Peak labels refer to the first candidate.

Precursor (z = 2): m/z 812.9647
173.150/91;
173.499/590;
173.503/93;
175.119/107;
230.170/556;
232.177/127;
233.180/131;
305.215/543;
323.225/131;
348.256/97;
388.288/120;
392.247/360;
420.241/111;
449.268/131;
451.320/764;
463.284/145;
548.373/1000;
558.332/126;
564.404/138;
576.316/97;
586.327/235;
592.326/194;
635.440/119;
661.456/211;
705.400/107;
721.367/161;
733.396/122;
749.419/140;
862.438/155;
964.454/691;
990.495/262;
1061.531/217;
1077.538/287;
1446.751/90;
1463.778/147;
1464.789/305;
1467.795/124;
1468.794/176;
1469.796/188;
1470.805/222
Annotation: y1 +K(tmtpro) = 451.320, y2 +I = 564.404, y3 +A = 635.440, b1 +(tmtpro)-S = 392.247, b2 +G = 449.268, b3 +H = 586.327, b4 +F = 733.396, b5 +E = 862.438, b6 +Q = 990.495, b7 +A = 1061.531, a3 = 558.332, a4 = 705.400, intact tag = 305.215
Likeliest peptide: (tmtpro)-SGHFEQAIK(tmtpro) (confidence 99%)
Modified residues: a TMTpro tag on the N-terminus and a TMTpro tag on K9
Molecular formula: C61[13C]14H119N15[15N]4O20
Calculated monoisotopic mass: 1623.9230 Da
Share of listed intensity explained: 34%
Cleavages seen: 8 of 8
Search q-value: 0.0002
Protein: Spectrin beta chain (Sptbn1, A6JQC5)

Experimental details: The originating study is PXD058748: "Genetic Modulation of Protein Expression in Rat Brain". Organism(s): Rattus norvegicus. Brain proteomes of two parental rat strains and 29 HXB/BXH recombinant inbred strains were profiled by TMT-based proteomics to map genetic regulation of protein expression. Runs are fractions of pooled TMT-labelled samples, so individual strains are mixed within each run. Recorded for this sample: material: whole brain. Digestion: trypsin. Fragment spectra were generated by HCD and measured on Orbitrap Fusion.